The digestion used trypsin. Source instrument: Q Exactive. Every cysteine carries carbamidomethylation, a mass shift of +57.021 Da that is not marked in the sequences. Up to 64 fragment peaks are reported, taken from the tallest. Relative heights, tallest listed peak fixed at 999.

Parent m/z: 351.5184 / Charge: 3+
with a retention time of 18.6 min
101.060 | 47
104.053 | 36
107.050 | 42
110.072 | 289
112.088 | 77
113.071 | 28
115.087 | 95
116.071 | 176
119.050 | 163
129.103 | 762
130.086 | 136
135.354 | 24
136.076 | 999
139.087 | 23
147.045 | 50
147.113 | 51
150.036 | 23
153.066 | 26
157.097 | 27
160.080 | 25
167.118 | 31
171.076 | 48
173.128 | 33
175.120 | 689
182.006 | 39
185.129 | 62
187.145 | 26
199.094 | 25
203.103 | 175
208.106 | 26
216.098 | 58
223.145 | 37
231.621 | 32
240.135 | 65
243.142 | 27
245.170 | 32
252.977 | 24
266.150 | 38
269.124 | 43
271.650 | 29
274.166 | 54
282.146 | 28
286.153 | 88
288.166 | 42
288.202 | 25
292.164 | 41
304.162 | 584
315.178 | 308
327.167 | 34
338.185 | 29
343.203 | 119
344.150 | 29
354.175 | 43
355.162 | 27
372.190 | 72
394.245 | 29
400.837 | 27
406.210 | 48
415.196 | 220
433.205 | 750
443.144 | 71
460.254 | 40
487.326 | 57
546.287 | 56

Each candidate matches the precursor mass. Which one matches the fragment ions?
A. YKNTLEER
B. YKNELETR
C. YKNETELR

A, i.e. YKNTLEER. The counts of b and y ions that match are 6 for A, 3 for B and 4 for C.

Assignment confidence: 99%
Fragment annotation:
y1 175.120
y2 304.162
y3 433.205
y4 546.287
b2 292.164
b3 406.210
y2-H2O 286.153
y3-H2O 415.196
y6-H2O^2+ 372.190
internal-NT 216.098
Imm-R-NH3 112.088
Imm-Y 136.076